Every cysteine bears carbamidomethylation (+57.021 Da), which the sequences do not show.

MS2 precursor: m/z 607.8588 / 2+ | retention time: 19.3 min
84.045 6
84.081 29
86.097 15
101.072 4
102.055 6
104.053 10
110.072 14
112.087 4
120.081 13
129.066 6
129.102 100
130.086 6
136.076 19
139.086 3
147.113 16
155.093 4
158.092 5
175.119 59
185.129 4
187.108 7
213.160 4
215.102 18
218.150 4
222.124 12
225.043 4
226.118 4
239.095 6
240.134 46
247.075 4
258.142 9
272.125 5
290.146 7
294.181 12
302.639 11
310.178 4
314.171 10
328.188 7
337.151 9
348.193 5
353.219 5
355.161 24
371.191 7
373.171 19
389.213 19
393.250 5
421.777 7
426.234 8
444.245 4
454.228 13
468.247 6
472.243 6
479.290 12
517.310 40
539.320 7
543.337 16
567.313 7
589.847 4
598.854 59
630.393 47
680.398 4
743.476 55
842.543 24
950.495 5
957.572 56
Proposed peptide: EKDVLLKVDR
ID confidence: confident, 99%
Modified residues: none; Elemental formula: C53H95N15O17; Explained intensity: 65%; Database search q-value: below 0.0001; Protein match: Lipase maturation factor (EmuJ_000995800, A0A068YFY9); Observed mass: 1213.703 Da; Residues whose order the peaks leave open: none
Fragment annotation: 175.119 = y1 +R, 290.146 = y2 +D, 389.213 = y3 +V, 517.310 = y4 +K, 630.393 = y5 +L, 743.476 = y6 +L, 842.543 = y7 +V, 421.777 = y7++, 957.572 = y8 +D, 479.290 = y8++, 543.337 = y9++ +K, 258.142 = b2 +EK, 373.171 = b3 +D, 472.243 = b4 +V, 158.092 = y1-NH3, 240.134 = b2-H2O, 355.161 = b3-H2O, 454.228 = b4-H2O, 567.313 = b5-H2O, 680.398 = b6-H2O, 102.055 = a1, 444.245 = a4, 598.854 = prec-H2O++, 187.108 = int(DV-CO), 213.160 = int(VL), 215.102 = int(DV), 328.188 = int(DVL), 84.045 = imm E-H2O, 84.081 = imm K-NH3, 86.097 = imm L/I, 112.087 = imm R-NH3

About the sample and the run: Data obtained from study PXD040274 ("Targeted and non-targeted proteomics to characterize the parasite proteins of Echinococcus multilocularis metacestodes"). The sample was taken from Echinococcus multilocularis. The study characterises the proteome of in vitro grown Echinococcus multilocularis metacestodes, comparing vesicle tissue, vesicle fluid and conditioned culture medium, plus vesicle fluid from infected mice, and uses targeted proteomics to follow uptake of HA-tagged antigen B subunits. Conditions of this sample: material: metacestode vesicle tissue; method: nanoLC C18, Q Exactive, data-dependent label-free. Proteins were cut into peptides with trypsin. Tandem mass spectra were obtained by HCD.